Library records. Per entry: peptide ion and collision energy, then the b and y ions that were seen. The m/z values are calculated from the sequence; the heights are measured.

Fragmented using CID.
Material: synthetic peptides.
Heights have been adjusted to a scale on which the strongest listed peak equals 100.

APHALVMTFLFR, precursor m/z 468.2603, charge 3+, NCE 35
169.097 : 2 b2
175.119 : 4 y1
189.100 : 1 b4 2+
218.139 : 4 y3 2+
245.642 : 1 b5 2+
291.674 : 33 y4 2+
295.176 : 9 b6 2+
306.156 : 3 b3
322.187 : 75 y2
342.197 : 66 y5 2+
360.697 : 56 b7 2+
377.193 : 2 b4
407.718 : 48 y6 2+
411.221 : 68 b8 2+
435.271 : 100 y3
457.252 : 14 y7 2+
484.755 : 53 b9 2+
490.277 : 6 b5
541.297 : 51 b10 2+
549.312 : 2 y9 2+
582.340 : 79 y4
589.346 : 32 b6
614.831 : 7 b11 2+
617.842 : 4 y10 2+
666.368 : 1 y11 2+
683.388 : 56 y5
720.386 : 32 b7
814.428 : 5 y6
821.434 : 16 b8
913.496 : 1 y7
968.502 : 4 b9
1026.580 : 1 y8
1081.586 : 1 b10
1097.618 : 1 y9

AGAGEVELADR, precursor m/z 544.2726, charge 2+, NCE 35
175.119 : 6 y1
200.103 : 4 b3
257.124 : 4 b4
290.146 : 21 y2
302.158 : 1 y5 2+
351.693 : 1 y6 2+
361.183 : 36 y3
386.167 : 25 b5
416.214 : 1 y7 2+
444.725 : 3 y8 2+
474.267 : 38 y4
480.243 : 35 y9 2+
485.235 : 32 b6
508.754 : 14 y10 2+
603.310 : 89 y5
614.278 : 16 b7
702.378 : 100 y6
727.362 : 20 b8
798.399 : 15 b9
831.421 : 19 y7
888.442 : 35 y8
913.426 : 8 b10
959.479 : 4 y9
1016.501 : 1 y10

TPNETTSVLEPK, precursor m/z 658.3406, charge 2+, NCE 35
199.108 : 6 b2
244.166 : 56 y2
313.151 : 3 b3
373.208 : 14 y3
387.224 : 1 y7 2+
442.193 : 24 b4
486.292 : 19 y4
502.269 : 1 y9 2+
543.241 : 16 b5
559.290 : 9 y10 2+
585.361 : 11 y5
607.817 : 100 y11 2+
644.289 : 6 b6
672.393 : 21 y6
731.321 : 2 b7
773.440 : 36 y7
830.389 : 8 b8
874.488 : 85 y8
943.473 : 12 b9
1003.531 : 23 y9
1072.516 : 39 b10
1117.573 : 33 y10
1169.568 : 1 b11
1214.626 : 1 y11

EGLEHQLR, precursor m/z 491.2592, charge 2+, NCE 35
175.119 : 18 y1
187.071 : 10 b2
277.164 : 19 y4 2+
288.203 : 30 y2
300.155 : 8 b3
341.685 : 12 y5 2+
398.227 : 38 y6 2+
404.203 : 2 b7 2+
416.262 : 68 y3
426.738 : 100 y7 2+
429.198 : 13 b4
553.320 : 91 y4
566.257 : 16 b5
682.363 : 51 y5
694.315 : 11 b6
795.447 : 3 y6
807.400 : 14 b7
852.469 : 1 y7

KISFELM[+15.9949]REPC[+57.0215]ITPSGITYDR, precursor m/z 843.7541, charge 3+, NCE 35
238.647 : 1 b4 2+
242.186 : 1 b2
290.146 : 1 y2
303.168 : 1 b5 2+
329.218 : 1 b3
334.174 : 1 y5 2+
406.201 : 1 y7 2+
433.228 : 1 b7 2+
453.209 : 2 y3
454.727 : 5 y8 2+
476.287 : 3 b4
505.251 : 5 y9 2+
511.279 : 2 b8 2+
554.257 : 7 y4
575.800 : 10 b9 2+
605.329 : 5 b5
624.326 : 3 b10 2+
667.341 : 3 y5
690.335 : 20 y12 2+
704.342 : 12 b11 2+
718.413 : 4 b6
724.362 : 9 y6
754.856 : 6 y13 2+
760.884 : 28 b12 2+
811.394 : 84 y7
811.407 : 84 b13 2+
832.907 : 17 y14 2+
859.934 : 2 b14 2+
865.449 : 3 b7
903.450 : 4 b15 2+
906.424 : 15 y15 2+
908.447 : 86 y8
931.961 : 15 b16 2+
962.966 : 8 y16 2+
988.503 : 7 b17 2+
1009.495 : 32 y9
1021.550 : 3 b8
1027.488 : 14 y17 2+
1039.026 : 2 b18 2+
1101.022 : 19 y18 2+
1120.558 : 2 b19 2+
1122.579 : 11 y10
1144.538 : 100 y19 2+
1150.593 : 11 b9
1178.072 : 6 b20 2+
1201.080 : 42 y20 2+
1247.645 : 1 b10
1282.610 : 2 y11
1379.662 : 7 y12
1407.676 : 1 b11
1508.705 : 1 y13
1520.760 : 1 b12
1621.808 : 1 b13
1664.806 : 1 y14
1805.892 : 1 b15

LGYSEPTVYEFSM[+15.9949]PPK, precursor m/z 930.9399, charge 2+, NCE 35
334.176 : 1 b3
341.218 : 12 y3
421.208 : 1 b4
488.254 : 3 y4
507.734 : 1 y8 2+
550.251 : 13 b5
557.268 : 1 y9 2+
575.286 : 4 y5
647.304 : 2 b6
656.318 : 7 y11 2+
720.839 : 1 y12 2+
722.354 : 9 y6
748.351 : 1 b7
764.355 : 2 y13 2+
845.887 : 7 y14 2+
847.420 : 15 b8
851.397 : 13 y7
874.398 : 3 y15 2+
1010.483 : 4 b9
1014.460 : 44 y8
1113.529 : 4 y9
1139.526 : 3 b10
1214.576 : 4 y10
1286.594 : 2 b11
1311.629 : 100 y11
1373.626 : 1 b12
1440.672 : 6 y12
1520.661 : 11 b13
1527.704 : 4 y13
1617.714 : 1 b14
1690.767 : 1 y14
1747.788 : 1 y15

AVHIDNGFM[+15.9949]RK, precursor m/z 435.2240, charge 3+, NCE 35
147.113 : 1 y1
171.113 : 4 b2
211.132 : 1 b4 2+
268.645 : 1 b5 2+
299.163 : 1 y4 2+
303.214 : 1 y2
308.172 : 12 b3
327.673 : 2 y5 2+
384.695 : 37 y6 2+
421.256 : 3 b4
427.711 : 1 b8 2+
442.208 : 4 y7 2+
450.249 : 4 y3
498.750 : 44 y8 2+
501.229 : 1 b9 2+
536.283 : 17 b5
567.280 : 100 y9 2+
579.280 : 5 b10 2+
597.318 : 1 y4
616.814 : 2 y10 2+
650.326 : 1 b6
654.339 : 1 y5
707.347 : 2 b7
768.382 : 1 y6
854.416 : 1 b8
883.409 : 1 y7
996.493 : 1 y8
1001.451 : 1 b9

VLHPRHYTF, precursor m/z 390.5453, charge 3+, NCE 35
166.086 : 15 y1
213.160 : 10 b2
224.139 : 1 b4 2+
267.134 : 2 y2
284.132 : 1 y4 2+
302.190 : 1 b5 2+
350.219 : 6 b3
362.182 : 1 y5 2+
370.719 : 4 b6 2+
410.709 : 11 y6 2+
430.197 : 1 y3
452.251 : 7 b7 2+
479.238 : 100 y7 2+
502.775 : 45 b8 2+
535.780 : 31 y8 2+
567.256 : 1 y4
723.357 : 1 y5
740.431 : 1 b6
820.410 : 2 y6

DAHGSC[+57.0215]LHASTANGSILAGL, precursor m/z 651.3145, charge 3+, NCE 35
189.123 : 3 y2
191.079 : 1 b4 2+
260.160 : 6 y3
314.611 : 1 b6 2+
324.130 : 1 b3
371.153 : 3 b7 2+
373.245 : 10 y4
381.152 : 1 b4
439.682 : 3 b8 2+
468.184 : 4 b5
475.201 : 1 b9 2+
486.329 : 8 y5
569.241 : 3 b11 2+
573.361 : 10 y6
606.323 : 12 y13 2+
628.214 : 13 b6
630.382 : 15 y7
661.781 : 3 b13 2+
690.292 : 2 b14 2+
733.807 : 9 b15 2+
741.298 : 1 b7
742.880 : 2 y15 2+
744.425 : 2 y8
786.396 : 2 y16 2+
790.350 : 56 b16 2+
814.907 : 1 y17 2+
815.462 : 3 y9
846.892 : 100 b17 2+
882.410 : 82 b18 2+
883.436 : 3 y18 2+
910.921 : 97 b19 2+
916.510 : 1 y10
918.955 : 1 y19 2+
949.394 : 1 b9
1036.427 : 1 b10
1074.579 : 1 y12
1137.474 : 3 b11
1628.806 : 1 y17

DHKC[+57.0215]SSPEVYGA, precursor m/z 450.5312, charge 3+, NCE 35
127.050 : 1 b2 2+
147.076 : 6 y2
191.098 : 1 b3 2+
253.093 : 2 b2
271.113 : 1 b4 2+
310.140 : 9 y3
314.629 : 1 b5 2+
358.145 : 29 b6 2+
381.188 : 1 b3
406.671 : 9 b7 2+
409.208 : 4 y4
471.193 : 2 b8 2+
520.727 : 22 b9 2+
538.251 : 3 y5
541.219 : 3 b4
549.250 : 1 y10 2+
602.259 : 100 b10 2+
628.251 : 1 b5
630.769 : 78 b11 2+
635.304 : 2 y6
715.283 : 1 b6
722.336 : 1 y7
809.368 : 1 y8
812.336 : 3 b7
941.378 : 1 b8